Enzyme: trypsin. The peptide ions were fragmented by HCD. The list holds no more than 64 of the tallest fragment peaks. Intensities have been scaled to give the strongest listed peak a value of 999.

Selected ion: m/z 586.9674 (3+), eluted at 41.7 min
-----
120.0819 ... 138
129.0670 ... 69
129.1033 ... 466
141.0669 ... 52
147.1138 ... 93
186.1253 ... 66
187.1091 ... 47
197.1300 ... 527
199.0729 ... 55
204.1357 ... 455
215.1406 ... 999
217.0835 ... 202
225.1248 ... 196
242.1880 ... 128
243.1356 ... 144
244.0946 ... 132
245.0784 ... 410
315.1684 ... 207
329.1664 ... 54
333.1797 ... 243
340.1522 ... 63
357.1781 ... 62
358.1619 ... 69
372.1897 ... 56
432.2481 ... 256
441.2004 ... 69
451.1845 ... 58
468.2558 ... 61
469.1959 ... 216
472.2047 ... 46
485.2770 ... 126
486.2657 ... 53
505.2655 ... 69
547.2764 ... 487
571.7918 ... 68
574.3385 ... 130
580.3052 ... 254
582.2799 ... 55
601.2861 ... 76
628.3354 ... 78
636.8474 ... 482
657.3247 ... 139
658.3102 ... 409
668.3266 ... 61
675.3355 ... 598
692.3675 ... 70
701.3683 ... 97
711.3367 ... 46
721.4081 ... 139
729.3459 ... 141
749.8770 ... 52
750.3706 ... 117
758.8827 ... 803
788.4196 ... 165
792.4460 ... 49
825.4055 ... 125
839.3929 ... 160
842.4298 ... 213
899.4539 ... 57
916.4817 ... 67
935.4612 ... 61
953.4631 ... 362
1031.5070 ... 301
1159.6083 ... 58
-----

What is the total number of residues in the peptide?
A total of 15 residues.

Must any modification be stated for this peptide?
Yes - deamidation on N3.

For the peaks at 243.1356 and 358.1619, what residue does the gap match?
The observed gap, 115.0263, agrees with the residue mass of asparagine (N) with deamidation, 115.0269.

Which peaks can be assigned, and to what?
129.1033 [y1-H2O+] | 147.1138 [y1+] | 186.1253 [y2-H2O+] | 187.1091 [y2-NH3+] | 204.1357 [y2+] | 215.1406 [a2+] | 217.0835 [internal N(deam)E-CO] | 225.1248 [b2-H2O+] | 242.1880 [internal LK] | 243.1356 [b2+] | 244.0946 [internal DQ] | 245.0784 [internal N(deam)E] | 315.1684 [y3-H2O+] | 329.1664 [y6-H2O++] | 333.1797 [y3+] | 340.1522 [b3-H2O+] | 357.1781 [internal DQI] | 358.1619 [b3+] | 372.1897 [internal KDQ] | 432.2481 [y4+] | 469.1959 [b4-H2O+] | 472.2047 [internal QDVE] | 485.2770 [internal LKDQ] | 547.2764 [y5+] | 571.7918 [y10-NH3++] | 580.3052 [y10++] | 582.2799 [b5-H2O+] | 628.3354 [y11-NH3++] | 636.8474 [y11++] | 657.3247 [y6-H2O+] | 658.3102 [y6-NH3+] | 675.3355 [y6+] | 692.3675 [y12-H2O++] | 701.3683 [y12++] | 749.8770 [y13-H2O++] | 750.3706 [y13-NH3++] | 758.8827 [y13++] | 788.4196 [y7+] | 825.4055 [b7-H2O+] | 899.4539 [y8-NH3+] | 916.4817 [y8+] | 953.4631 [b8-H2O+] | 1031.5070 [y9+] | 1159.6083 [y10+]

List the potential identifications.
ELN(deam)ELKDQIQDVEGK
Confidence in the match: 99%

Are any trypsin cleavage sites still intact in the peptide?
Missed cleavages: 1; C-terminal to K6.

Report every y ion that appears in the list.
y1, y2, y3, y4, y5, y6, y7, y8, y9, y10, y11, y12 and y13.